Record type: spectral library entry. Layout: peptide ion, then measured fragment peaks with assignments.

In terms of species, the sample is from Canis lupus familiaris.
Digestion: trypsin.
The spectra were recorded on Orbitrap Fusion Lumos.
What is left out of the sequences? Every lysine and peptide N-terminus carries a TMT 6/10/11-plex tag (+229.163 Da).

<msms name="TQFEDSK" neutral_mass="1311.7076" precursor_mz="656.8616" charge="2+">
<mass>104.827 104.969 110.071 111.644 111.925 116.707 133.816 138.734 145.599 155.126 163.627 173.149 176.159 178.294 186.153 188.159 230.158 230.170 248.181 287.192 300.672 303.223 313.206 331.218 337.294 348.245 350.802 376.275 378.195 423.291 431.281 441.266 445.261 445.296 459.276 463.308 490.320 578.341 606.346 634.851 641.856 675.244 707.381 735.388 752.405 790.186 806.393 850.415 854.448 937.447 955.456 965.478 982.505 1065.546 1083.553 1122.560 1137.564 1139.583 1140.581 1154.591 1157.601 1294.706</mass>
<RelativeIntensity>2 2 3 2 2 2 2 2 3 3 2 15 5 3 8 3 5 100 6 9 3 18 7 30 3 4 3 19 3 3 9 7 6 5 31 100 7 28 16 7 4 4 30 23 5 4 7 84 29 11 13 10 17 6 23 7 5 6 20 24 68 23</RelativeIntensity>
<annotation>"" "" "" "" "" "" "" "" "" "" "" "" "" "" "" "" "" "tag ion" "" "" "" "a1" "" "b1" "" "" "" "y1" "" "" "a2" "b2-H2O" "" "y2-H2O" "b2" "y2" "" "y3" "b3" "" "" "" "y4" "b4" "" "" "" "b5" "y5" "b6" "" "y6-NH3" "y6" "" "" "" "" "" "" "" "" ""</annotation>
</msms>
Estimated confidence: 99%

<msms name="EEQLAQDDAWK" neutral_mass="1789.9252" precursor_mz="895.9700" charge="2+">
<mass>100.184 117.917 120.873 138.647 146.412 150.950 165.795 169.838 173.149 175.119 188.159 196.461 201.711 230.170 240.042 253.424 280.092 285.513 321.364 331.218 359.213 363.461 376.276 404.227 460.261 488.256 521.457 562.355 588.320 616.314 633.394 701.402 729.400 748.419 800.436 856.480 863.448 941.493 991.510 1043.516 1063.551 1158.554 1230.594 1619.792 1634.804 1636.821</mass>
<RelativeIntensity>4 4 4 5 5 6 7 6 7 11 6 6 6 100 7 6 6 7 9 19 39 7 43 8 16 36 8 29 16 54 34 13 32 14 16 10 9 7 14 13 11 18 17 9 11 22</RelativeIntensity>
<annotation>"" "" "" "" "" "" "" "" "" "" "" "" "" "tag ion" "" "" "" "" "" "a1" "b1" "" "y1" "" "a2" "b2" "" "y2" "y8 2+" "b3" "y3" "a4" "b4" "y4" "b5" "" "y5" "" "y6" "b7" "" "b8" "" "" "" ""</annotation>
</msms>
Estimated confidence: 99%

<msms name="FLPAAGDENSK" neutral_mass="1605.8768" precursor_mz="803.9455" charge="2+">
<mass>111.389 113.223 119.404 123.189 149.766 165.191 169.097 171.782 172.937 173.149 186.153 188.160 219.657 229.167 230.170 276.302 287.459 302.989 305.682 349.244 353.145 376.276 377.238 462.328 463.308 490.323 577.351 658.413 665.719 688.380 701.458 706.394 729.448 821.420 878.444 901.503 949.481 1020.517 1092.562 1099.558 1117.569 1144.589 1230.659 1249.625 1448.768 1451.774</mass>
<RelativeIntensity>2 3 2 3 3 3 5 3 3 10 3 4 3 4 78 4 4 3 4 30 3 14 100 18 6 51 18 11 4 5 6 25 6 7 15 6 13 14 4 6 75 4 11 5 7 12</RelativeIntensity>
<annotation>"" "" "" "" "" "" "int(PA)" "" "" "" "" "" "" "" "tag ion" "" "" "" "" "a1" "" "y1" "b1" "a2" "y2" "b2" "y3" "b4" "" "y4-H2O" "a5" "y4" "b5" "y5" "y6" "b7" "y7" "y8" "" "y9-H2O" "y9" "b9" "y10" "" "" ""</annotation>
</msms>
Estimated confidence: 99%

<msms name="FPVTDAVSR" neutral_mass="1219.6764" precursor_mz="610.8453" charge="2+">
<mass>112.087 115.087 116.071 143.118 158.093 169.134 173.150 175.119 176.160 186.153 187.108 188.160 197.129 202.119 217.082 220.129 229.167 229.186 230.171 237.650 244.141 245.125 262.151 273.187 287.184 288.119 298.177 328.703 344.194 349.244 359.194 361.220 377.239 386.216 387.188 395.193 395.221 414.247 422.730 430.740 432.257 456.246 466.230 474.293 484.241 530.258 545.365 547.284 555.315 573.360 583.309 588.833 601.842 631.305 648.332 656.397 670.344 674.408 717.450 747.401 771.427 789.436 800.428 825.401 826.442 832.479 844.454 860.473 931.546 959.540 973.506 991.522 1018.574 1021.545 1045.539 1048.546 1062.558 1065.568</mass>
<RelativeIntensity>2 1 1 1 6 5 7 22 2 5 1 2 4 1 3 1 1 2 78 3 1 13 4 1 2 4 4 4 2 42 1 3 55 4 3 2 1 3 1 1 71 3 1 2 10 2 3 5 2 12 5 4 9 2 8 2 1 4 2 6 1 48 3 9 4 2 100 24 2 9 1 17 1 1 2 7 8 32</RelativeIntensity>
<annotation>"R-NH3 immonium" "" "" "" "y1-NH3" "int(PV-CO)" "" "y1" "" "" "int(VS)" "" "int(PV)" "" "int(TD)" "" "" "" "tag ion" "" "y2-H2O" "y2-NH3" "y2" "" "" "int(TDA)" "int(PVT)" "" "y3-NH3" "a1" "" "y3" "b1" "" "int(VTDA)" "" "" "y4-H2O" "y8 2+" "" "y4" "" "" "b2" "int(PVTDA)" "y5-NH3" "a3" "y5" "" "b3" "int(PVTDAV)" "" "precursor-H2O 2+" "y6-NH3" "y6" "b4-H2O" "" "b4" "" "y7" "b5-H2O" "b5" "" "" "y8-H2O" "a6" "y8" "b6" "a7" "b7" "" "" "" "" "" "" "" ""</annotation>
</msms>
Estimated confidence: 99%

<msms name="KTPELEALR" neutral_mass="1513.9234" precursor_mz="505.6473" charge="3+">
<mass>102.055 110.071 112.087 116.071 135.350 136.076 147.322 152.293 155.081 156.113 158.092 173.149 175.119 176.160 185.128 186.153 191.918 199.107 201.188 208.039 212.185 219.667 227.102 230.158 230.170 247.196 254.593 271.176 288.204 294.217 308.731 314.172 322.728 335.738 337.081 340.186 359.240 376.275 378.701 406.054 430.302 432.313 435.776 443.791 448.276 472.268 487.307 488.281 495.613 496.272 515.305 556.839 559.433 587.428 600.373 601.367 627.359 658.395 660.480 670.398 678.906 688.476 695.902 730.415 742.384 760.456 827.463 837.483 856.467 884.485 912.485 914.572 928.510 991.607 998.565 1001.585 1009.631 1027.656 1084.775 1128.703 1156.699 1189.678 1198.682 1200.675 1204.695 1206.693 1227.736 1285.769 1316.786 1340.818 1357.807 1360.815 1470.907 1496.926</mass>
<RelativeIntensity>3 7 3 5 3 4 3 2 6 4 11 6 64 4 4 4 3 5 3 3 3 3 4 4 39 4 3 9 5 13 7 6 8 3 4 3 22 15 3 4 4 6 4 14 3 3 4 7 5 11 4 8 24 5 6 24 9 4 23 4 14 27 4 8 5 5 31 7 4 5 6 50 14 13 4 7 81 28 4 24 87 5 6 6 13 23 56 13 13 10 44 100 31 12</RelativeIntensity>
<annotation>"E immonium" "" "R-NH3 immonium" "" "" "" "" "" "" "" "y1-NH3" "" "y1" "" "int(AL)" "" "" "int(TP)" "" "" "" "" "int(PE)" "" "tag ion" "" "" "y2-NH3" "y2" "b1 2+" "" "int(LEA)" "" "b2-H2O 2+" "" "int(PEL)" "y3" "" "" "" "" "" "" "" "" "" "" "y4" "" "" "" "" "a1" "b1" "" "y5" "" "" "a2" "" "" "b2" "" "y6" "" "" "y7" "" "" "" "" "b4" "y8" "" "" "" "" "b5" "" "a6" "b6" "" "" "" "" "" "b7" "" "" "b8" "" "" "" ""</annotation>
</msms>
Estimated confidence: 99%

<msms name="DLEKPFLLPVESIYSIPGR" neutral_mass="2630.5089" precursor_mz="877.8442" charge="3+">
<mass>101.726 104.276 148.934 169.133 172.108 175.119 197.128 217.134 230.170 238.124 312.166 326.171 329.193 345.197 376.276 395.192 399.814 413.204 430.287 442.278 472.294 508.279 529.310 567.930 587.324 594.359 600.395 604.350 650.902 685.944 689.352 692.374 715.417 786.455 790.464 805.454 805.999 892.490 906.035 915.556 932.623 944.585 961.575 1021.533 1041.635 1119.689 1120.600 1143.666 1160.710 1188.706 1199.643 1217.655 1257.746 1273.794 1301.790 1330.738 1386.876 1414.873 1443.818 1687.947 1740.038 1755.036 1827.067 2474.396</mass>
<RelativeIntensity>2 2 3 10 6 9 6 3 27 4 13 15 25 23 6 10 4 9 8 7 4 4 9 4 19 5 4 6 12 6 4 11 4 6 5 7 8 23 5 10 4 30 5 25 6 4 11 6 50 78 4 100 5 45 85 15 20 63 4 16 11 20 6 10</RelativeIntensity>
<annotation>"" "" "" "int(PV-CO)" "" "y1" "int(PV)" "" "tag ion" "" "y3-NH3" "int(PVE)" "y3" "b1" "" "" "" "int(PVES)" "a2" "y4" "" "" "y5" "" "b3" "" "int(LEK)" "" "" "" "int(PVESIY)" "y6" "" "" "" "y7" "b10 2+" "y8" "" "" "" "b4" "b13-H2O 2+" "y9" "b5" "" "y10" "b16-NH3 2+" "a6" "b6" "y11-H2O" "y11" "" "a7" "b7" "y12" "a8" "b8" "y13" "y15" "b11" "" "b12" ""</annotation>
</msms>
Estimated confidence: 99%